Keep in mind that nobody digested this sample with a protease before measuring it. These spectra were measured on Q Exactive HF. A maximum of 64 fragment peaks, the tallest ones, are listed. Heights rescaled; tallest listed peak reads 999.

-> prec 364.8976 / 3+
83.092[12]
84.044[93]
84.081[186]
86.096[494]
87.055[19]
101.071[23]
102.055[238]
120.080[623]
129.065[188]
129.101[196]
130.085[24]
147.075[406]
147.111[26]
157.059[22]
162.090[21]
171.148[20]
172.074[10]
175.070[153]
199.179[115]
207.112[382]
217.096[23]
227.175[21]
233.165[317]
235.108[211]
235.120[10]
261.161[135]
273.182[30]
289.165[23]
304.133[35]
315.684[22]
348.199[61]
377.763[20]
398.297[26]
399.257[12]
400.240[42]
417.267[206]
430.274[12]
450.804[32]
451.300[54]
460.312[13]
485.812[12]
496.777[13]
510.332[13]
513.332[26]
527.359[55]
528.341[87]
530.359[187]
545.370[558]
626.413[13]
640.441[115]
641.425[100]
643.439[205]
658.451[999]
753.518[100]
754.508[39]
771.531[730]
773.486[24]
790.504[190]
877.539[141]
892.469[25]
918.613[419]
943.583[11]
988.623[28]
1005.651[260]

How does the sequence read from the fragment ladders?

With a charge of 3+, the precursor at m/z 364.8976 amounts to 1091.671 Da as a neutral molecule.

Reading from the C-terminal end, the y series starts at water plus a proton (19.018):
y1 147.111: +128.093 = K
y2 261.161: +114.050 = N
y3 417.267: +156.106 = R
y4 545.370: +128.103 = K
y5 658.451: +113.081 = L/I
y6 771.531: +113.080 = L/I
y7 918.613: +147.082 = F
y8 1005.651: +87.038 = S
Step from the last y ion to MH+: 87.03 = S

SSFLIKRNK, calculated mass 1091.645 Da, is the peptide that was matched. These steps cannot tell L from I.

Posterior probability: 99%
Interpreted peaks:
| m/z | ion |
|---|---|
| 84.081 | immonium K-NH3 |
| 86.096 | immonium L/I |
| 87.055 | immonium N |
| 120.080 | immonium F |
| 130.085 | y1-NH3 |
| 147.075 | a2 |
| 147.111 | y1 |
| 157.059 | b2-H2O |
| 175.070 | b2 |
| 235.108 | int. SF |
| 261.161 | y2 |
| 273.182 | y4 2+ |
| 304.133 | b3-H2O |
| 348.199 | int. SFL |
| 377.763 | y6-NH3 2+ |
| 398.297 | int. IKR |
| 399.257 | y3-H2O |
| 400.240 | y3-NH3 |
| 417.267 | y3 |
| 451.300 | y7-NH3 2+ |
| 527.359 | y4-H2O |
| 528.341 | y4-NH3 |
| 545.370 | y4 |
| 641.425 | y5-NH3 |
| 658.451 | y5 |
| 754.508 | y6-NH3 |
| 771.531 | y6 |
| 918.613 | y7 |
| 988.623 | y8-NH3 |
| 1005.651 | y8 |